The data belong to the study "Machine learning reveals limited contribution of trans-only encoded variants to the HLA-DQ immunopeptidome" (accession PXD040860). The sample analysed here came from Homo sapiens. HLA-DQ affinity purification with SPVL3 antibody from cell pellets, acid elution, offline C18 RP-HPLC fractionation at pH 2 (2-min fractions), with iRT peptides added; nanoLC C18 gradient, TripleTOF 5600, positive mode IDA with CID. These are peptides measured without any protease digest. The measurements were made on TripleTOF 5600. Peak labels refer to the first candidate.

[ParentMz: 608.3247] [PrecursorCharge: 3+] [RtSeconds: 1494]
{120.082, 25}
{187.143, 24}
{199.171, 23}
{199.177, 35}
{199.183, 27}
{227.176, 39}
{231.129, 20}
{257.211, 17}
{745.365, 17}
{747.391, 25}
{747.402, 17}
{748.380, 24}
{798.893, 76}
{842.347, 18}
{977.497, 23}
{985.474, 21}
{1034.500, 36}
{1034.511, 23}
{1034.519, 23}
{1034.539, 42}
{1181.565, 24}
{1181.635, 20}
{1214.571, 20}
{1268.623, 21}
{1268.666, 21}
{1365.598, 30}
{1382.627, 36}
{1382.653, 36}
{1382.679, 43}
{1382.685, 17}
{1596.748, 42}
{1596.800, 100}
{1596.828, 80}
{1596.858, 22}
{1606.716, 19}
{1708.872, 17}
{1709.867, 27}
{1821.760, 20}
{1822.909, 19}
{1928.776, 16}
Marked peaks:
y6	747.40
y8 +TE	977.50
y9 +G	1034.51
y10 +F	1181.57
y11 +S	1268.62
y12 +N	1382.65
y13(2+) +I	748.38
y14 +T	1596.80
y14(2+)	798.89
y15 +I	1709.87
b2 +II	227.18
y12-NH3	1365.60
a2	199.18
immonium F	120.08
Putative peptide: IITINSFGTELSKEDR
Assignment confidence: 90%
Not ruled out: IITLNSFGTELSKEDR 5%
The sequence fits with Ile and with Leu.
Modified residues: none
Mass error: +2.8 ppm
Share of listed intensity explained: 41%
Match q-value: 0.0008
Observed mass: 1821.952 Da